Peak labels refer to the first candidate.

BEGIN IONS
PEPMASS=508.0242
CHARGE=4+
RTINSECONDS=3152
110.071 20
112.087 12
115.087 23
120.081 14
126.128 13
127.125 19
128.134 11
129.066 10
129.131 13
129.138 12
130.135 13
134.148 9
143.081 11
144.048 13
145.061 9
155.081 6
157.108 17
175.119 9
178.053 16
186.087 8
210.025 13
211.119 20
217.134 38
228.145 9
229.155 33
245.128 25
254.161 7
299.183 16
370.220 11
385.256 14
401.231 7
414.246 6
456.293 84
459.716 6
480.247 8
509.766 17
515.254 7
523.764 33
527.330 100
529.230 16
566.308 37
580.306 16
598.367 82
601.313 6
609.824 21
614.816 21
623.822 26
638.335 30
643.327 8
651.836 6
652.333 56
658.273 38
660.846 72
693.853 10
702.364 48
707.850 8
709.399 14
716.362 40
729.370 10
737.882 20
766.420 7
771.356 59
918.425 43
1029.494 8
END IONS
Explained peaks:
  112.087 immonium R-17
  115.087 int(AA-28)
  120.081 immonium F
  143.081 int(AA)
  145.061 int(SG)
  186.087 int(GQ)
  217.134 int(PF-28)
  228.145 int(AR)
  229.155 y2
  245.128 int(PF)
  254.161 b2
  299.183 int(AAR)
  370.220 int(AAAR)
  385.256 y3
  401.231 b3
  456.293 y4
  480.247 b7^2+
  515.254 b8-17^2+
  523.764 b8^2+
  527.330 y5
  580.306 b9^2+
  598.367 y6
  614.816 b10-18^2+
  623.822 b10^2+
  643.327 b11-18^2+
  652.333 b11^2+
  707.850 b12-17^2+
  709.399 y7-17
  716.362 b12^2+
  766.420 y8-17
  1029.494 b8-17
Rank 1: RPFLC(cam)RESLSGQAAARPL (almost certain, 99%)
Elemental formula: C87H145N29O25S
Calculated mass: 2028.0687 Da
Explained intensity: 53%
Bond coverage: 12 of 17
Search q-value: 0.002
Source protein: Cytochrome b-c1 complex subunit Rieske, mitochondrial (Uqcrfs1, Q9CR68)
Position in protein: 47-64
Organism: Mus musculus
Observed mass: 2028.068 Da

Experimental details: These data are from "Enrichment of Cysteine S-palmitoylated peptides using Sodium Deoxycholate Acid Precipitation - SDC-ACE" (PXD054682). The study covers Acyrthosiphon pisum and Mus musculus. Sample conditions: material: tissue membrane protein fraction (pooled TMT mix of six tissues); tmt channels: kidney, heart, brain, liver, brown adipose tissue, white adipose tissue (2 replicates each), tissue mixture; extract: SDC-ACE enriched de-palmitoylated peptides; method: TMTpro labelling, high pH RP fractionation, Orbitrap Exploris 480, HCD; fraction: high pH fraction 03. Protein digestion was performed with trypsin. Fragment ions were generated by HCD.